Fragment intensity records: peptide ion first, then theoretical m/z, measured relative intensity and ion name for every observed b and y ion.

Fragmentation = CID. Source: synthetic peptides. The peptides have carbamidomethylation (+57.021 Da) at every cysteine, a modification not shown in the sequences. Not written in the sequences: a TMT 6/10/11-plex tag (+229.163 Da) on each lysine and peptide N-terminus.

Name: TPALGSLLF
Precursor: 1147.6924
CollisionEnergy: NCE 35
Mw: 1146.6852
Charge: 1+
productMz: [331.218, 499.308, 612.392, 649.392, 669.413, 756.445, 817.482, 869.529, 982.613]
y: [4, 13, 20, 2, 13, 36, 40, 76, 100]
ion: ["b1", "b3", "b4", "y6", "b5", "b6", "y8", "b7", "b8"]

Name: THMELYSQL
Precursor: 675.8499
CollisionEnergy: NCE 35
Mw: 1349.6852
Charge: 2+
productMz: [260.160, 331.218, 347.193, 364.684, 421.226, 468.277, 502.757, 510.256, 546.273, 599.317, 610.303, 623.340, 728.360, 752.383, 841.444, 883.423, 1004.507, 1091.539]
y: [4, 1, 8, 3, 25, 4, 31, 9, 20, 6, 100, 5, 11, 2, 23, 1, 33, 14]
ion: ["y2", "b1", "y3", "b4++", "b5++", "b2", "b6++", "y4", "b7++", "b3", "b8++", "y5", "b4", "y6", "b5", "y7", "b6", "b7"]

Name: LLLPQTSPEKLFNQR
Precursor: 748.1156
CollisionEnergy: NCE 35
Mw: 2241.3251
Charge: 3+
productMz: [303.178, 343.254, 417.220, 456.338, 517.819, 564.289, 569.422, 582.340, 630.867, 666.475, 674.383, 677.373, 724.907, 783.487, 788.936, 794.534, 837.462, 840.029, 894.004, 895.581, 913.563, 950.546, 970.585, 982.613, 1034.631, 1163.673, 1208.709, 1260.726, 1347.758, 1448.806, 1673.917]
y: [1, 27, 4, 53, 30, 7, 99, 1, 40, 2, 22, 7, 12, 9, 2, 11, 100, 14, 25, 7, 16, 49, 9, 10, 32, 1, 7, 15, 3, 2, 4]
ion: ["y2", "b1", "y3", "b2", "y6++", "y4", "b3", "y7++", "y8++", "b4", "y9++", "y5", "y10++", "b10++", "y11++", "b5", "y12++", "b11++", "y13++", "b6", "b12++", "y14++", "b13++", "b7", "y6", "y7", "b9", "y8", "y9", "y10", "y12"]

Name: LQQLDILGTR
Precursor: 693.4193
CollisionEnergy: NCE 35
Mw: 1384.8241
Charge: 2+
productMz: [333.188, 343.254, 446.272, 471.313, 559.356, 599.371, 674.383, 712.456, 787.467, 827.482, 915.526, 940.567, 1043.584, 1053.651, 1110.672, 1211.720]
y: [2, 14, 4, 11, 94, 12, 11, 7, 6, 100, 8, 17, 16, 12, 4, 4]
ion: ["y3", "b1", "y4", "b2", "y5", "b3", "y6", "b4", "y7", "b5", "y8", "b6", "y9", "b7", "b8", "b9"]

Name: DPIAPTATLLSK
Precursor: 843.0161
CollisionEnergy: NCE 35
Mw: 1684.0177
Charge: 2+
productMz: [345.197, 376.276, 442.250, 463.308, 530.334, 555.334, 565.853, 576.392, 626.371, 670.921, 689.476, 723.424, 790.524, 824.472, 861.561, 895.509, 962.608, 996.556, 1059.661, 1109.640, 1130.698, 1222.724, 1243.782, 1309.756, 1340.835]
y: [53, 8, 5, 16, 3, 27, 1, 14, 60, 6, 7, 1, 13, 4, 6, 5, 4, 4, 100, 7, 29, 12, 3, 5, 97]
ion: ["b1", "y1", "b2", "y2", "y8++", "b3", "y9++", "y3", "b4", "y11++", "y4", "b5", "y5", "b6", "y6", "b7", "y7", "b8", "y8", "b9", "y9", "b10", "y10", "b11", "y11"]

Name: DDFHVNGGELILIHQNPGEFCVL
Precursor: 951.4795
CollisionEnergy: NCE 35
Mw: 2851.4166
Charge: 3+
productMz: [345.197, 391.201, 460.224, 536.256, 538.269, 600.778, 657.320, 713.861, 724.333, 744.351, 770.403, 821.386, 826.945, 843.420, 895.475, 919.977, 935.429, 959.505, 1016.526, 1063.488, 1065.052, 1093.563, 1158.084, 1197.107, 1200.548, 1231.619, 1311.634, 1313.632, 1426.716, 1539.799, 1652.885]
y: [1, 1, 3, 1, 2, 6, 14, 17, 1, 2, 19, 42, 12, 2, 7, 4, 2, 4, 100, 1, 3, 7, 49, 2, 6, 30, 4, 3, 4, 1, 2]
ion: ["b1", "y3", "b2", "b8++", "y4", "y10++", "y11++", "y12++", "y6", "b4", "y13++", "y7", "y14++", "b5", "b14++", "y16++", "y8", "b15++", "b16++", "y9", "b17++", "b18++", "b19++", "y21++", "y10", "b20++", "b21++", "y11", "y12", "y13", "y14"]

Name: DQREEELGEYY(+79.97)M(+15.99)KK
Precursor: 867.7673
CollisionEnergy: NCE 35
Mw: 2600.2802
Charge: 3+
productMz: [345.197, 367.270, 376.276, 379.703, 440.788, 444.225, 473.256, 508.746, 562.303, 565.288, 593.799, 629.357, 643.835, 658.320, 708.356, 733.534, 736.867, 739.852, 758.399, 793.409, 857.930, 880.569, 887.442, 922.451, 934.884, 986.973, 1016.485, 1065.023, 1113.513, 1123.599, 1129.052, 1129.569, 1186.590, 1286.662, 1315.633, 1415.705, 1472.726, 1478.696, 1585.810, 1721.726, 1868.761]
y: [100, 6, 36, 6, 7, 11, 10, 26, 19, 26, 12, 23, 47, 67, 8, 21, 62, 23, 37, 67, 37, 11, 41, 16, 8, 10, 74, 28, 31, 17, 33, 83, 74, 12, 38, 1, 3, 7, 2, 1, 2]
ion: ["b1", "y2++", "y1", "b4++", "y3++", "b5++", "b2", "b6++", "y4++", "b7++", "b8++", "b3", "y5++", "b9++", "y6++", "y2", "y7++", "b10++", "b4", "y8++", "y9++", "y3", "b5", "y10++", "b12++", "y11++", "b6", "y12++", "b13++", "y4", "y13++", "b7", "b8", "y5", "b9", "y6", "y7", "b10", "y8", "b11", "b12"]

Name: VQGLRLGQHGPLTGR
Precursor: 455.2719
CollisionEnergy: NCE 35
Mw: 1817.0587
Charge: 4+
productMz: [175.119, 232.140, 272.166, 300.677, 329.239, 333.188, 369.206, 392.256, 397.895, 406.914, 425.921, 433.236, 435.590, 446.272, 448.798, 458.272, 477.308, 495.967, 497.283, 514.319, 518.288, 529.649, 541.338, 543.325, 548.656, 596.339, 600.346, 609.867, 638.378]
y: [2, 3, 17, 16, 1, 17, 8, 8, 43, 46, 100, 2, 3, 29, 2, 1, 2, 5, 2, 2, 2, 4, 78, 45, 3, 6, 28, 70, 35]
ion: ["y1", "y2", "y5++", "y6++", "b1", "y3", "y7++", "b5++", "y11+++", "b9+++", "b10+++", "y8++", "y12+++", "y4", "b6++", "b11+++", "b7++", "b12+++", "y14+++", "b3", "y10++", "b13+++", "b8++", "y5", "b14+++", "y11++", "y6", "b9++", "b10++"]

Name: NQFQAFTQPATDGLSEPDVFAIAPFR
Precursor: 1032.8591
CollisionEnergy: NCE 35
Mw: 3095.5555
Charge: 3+
productMz: [419.240, 472.272, 490.277, 566.811, 603.361, 619.340, 631.332, 674.398, 731.390, 747.399, 759.901, 817.415, 818.436, 821.467, 867.938, 903.457, 920.535, 951.983, 965.504, 1016.013, 1066.552, 1132.615, 1140.071, 1175.589, 1194.610, 1239.619, 1261.658, 1291.663, 1313.153, 1348.690, 1362.700, 1377.182, 1461.774, 1463.748, 1518.795, 1578.775, 1635.797, 1748.880, 1835.913, 1902.960, 1964.955]
y: [16, 2, 45, 1, 5, 4, 1, 12, 3, 8, 3, 3, 24, 12, 5, 2, 3, 23, 18, 8, 13, 66, 7, 2, 100, 2, 14, 1, 2, 19, 5, 2, 2, 3, 2, 3, 1, 3, 2, 1, 8]
ion: ["y3", "b2", "y4", "y10++", "y5", "b3", "y11++", "y6", "y13++", "b4", "y14++", "y15++", "b5", "y7", "y16++", "y17++", "y8", "y18++", "b6", "y19++", "b7", "y10", "y21++", "y22++", "b8", "y23++", "y11", "b9", "y24++", "y12", "b10", "y25++", "y13", "b11", "y14", "b12", "b13", "b14", "b15", "y18", "b16"]

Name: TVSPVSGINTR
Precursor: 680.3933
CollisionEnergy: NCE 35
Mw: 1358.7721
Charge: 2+
productMz: [276.167, 373.711, 390.210, 503.294, 517.318, 560.315, 614.371, 647.347, 713.440, 746.416, 800.472, 843.468, 857.493, 970.577, 1084.620, 1185.668]
y: [1, 4, 5, 1, 48, 4, 1, 11, 10, 3, 6, 100, 9, 11, 5, 7]
ion: ["y2", "y7++", "y3", "y4", "b3", "y5", "b4", "y6", "b5", "y7", "b6", "y8", "b7", "b8", "b9", "b10"]

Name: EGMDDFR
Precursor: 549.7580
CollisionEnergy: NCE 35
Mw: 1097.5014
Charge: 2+
productMz: [175.119, 322.187, 359.213, 416.234, 437.214, 662.302, 740.303, 777.329, 924.397]
y: [2, 81, 2, 2, 8, 16, 2, 100, 2]
ion: ["y1", "y2", "b1", "b2", "y3", "b4", "y6", "b5", "b6"]

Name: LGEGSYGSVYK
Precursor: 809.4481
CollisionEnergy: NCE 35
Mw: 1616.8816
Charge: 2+
productMz: [343.254, 376.276, 400.276, 529.318, 539.339, 586.340, 638.407, 673.372, 725.440, 782.461, 836.435, 893.457, 945.524, 980.489, 1032.556, 1079.557, 1089.578, 1218.620, 1242.620, 1275.642]
y: [38, 52, 21, 94, 87, 22, 25, 41, 24, 67, 28, 19, 37, 34, 18, 45, 100, 13, 37, 73]
ion: ["b1", "y1", "b2", "b3", "y2", "b4", "y3", "b5", "y4", "y5", "b6", "b7", "y6", "b8", "y7", "b9", "y8", "y9", "b10", "y10"]

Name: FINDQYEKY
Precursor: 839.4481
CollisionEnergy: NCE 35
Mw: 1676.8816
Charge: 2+
productMz: [377.239, 490.323, 539.339, 604.366, 668.382, 719.393, 748.911, 831.445, 847.451, 959.504, 1010.514, 1074.531, 1139.557, 1188.573, 1301.657]
y: [22, 15, 27, 10, 12, 100, 61, 13, 8, 59, 9, 13, 25, 29, 21]
ion: ["b1", "b2", "y2", "b3", "y3", "b4", "b8++", "y4", "b5", "y5", "b6", "y6", "b7", "y7", "y8"]